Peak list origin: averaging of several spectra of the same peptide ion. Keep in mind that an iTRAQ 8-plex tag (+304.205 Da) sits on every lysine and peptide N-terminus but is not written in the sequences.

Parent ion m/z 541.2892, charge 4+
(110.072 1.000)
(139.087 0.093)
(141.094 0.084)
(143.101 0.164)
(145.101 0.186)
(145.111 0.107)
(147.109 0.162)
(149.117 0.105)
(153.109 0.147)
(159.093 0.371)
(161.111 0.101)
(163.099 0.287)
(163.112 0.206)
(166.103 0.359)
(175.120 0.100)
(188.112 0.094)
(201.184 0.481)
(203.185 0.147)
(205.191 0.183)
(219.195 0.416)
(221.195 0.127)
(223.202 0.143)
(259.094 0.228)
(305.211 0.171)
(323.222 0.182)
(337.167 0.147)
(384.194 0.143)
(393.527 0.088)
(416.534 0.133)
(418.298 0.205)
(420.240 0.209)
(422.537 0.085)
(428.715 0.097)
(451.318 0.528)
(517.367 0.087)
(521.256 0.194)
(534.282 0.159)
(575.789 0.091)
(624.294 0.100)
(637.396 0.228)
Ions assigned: 451.32 y1 | 637.40 y2 | 420.24 b1 | 534.28 b2 | 428.72 b6 2+ | 521.26 b8 2+ | 393.53 b9 3+ | 422.54 b10 3+ | 624.29 b10-H2O 2+ | 110.07 imm(H) | 159.09 imm(W) | 305.21 intact tag
Call: N[+0.9840]NAGGHANHSLFWK
Certainty: very likely, 95%
Could also be: none
Calculated monoisotopic mass: 2161.1278 Da | Protein match: Superoxide dismutase [Mn] (sodA, P00448) | Position in protein: 74-87 | Stretches of unproven order: A3-H6, A7-N8, L11-F12

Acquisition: This one is from Escherichia coli. These are HCD spectra.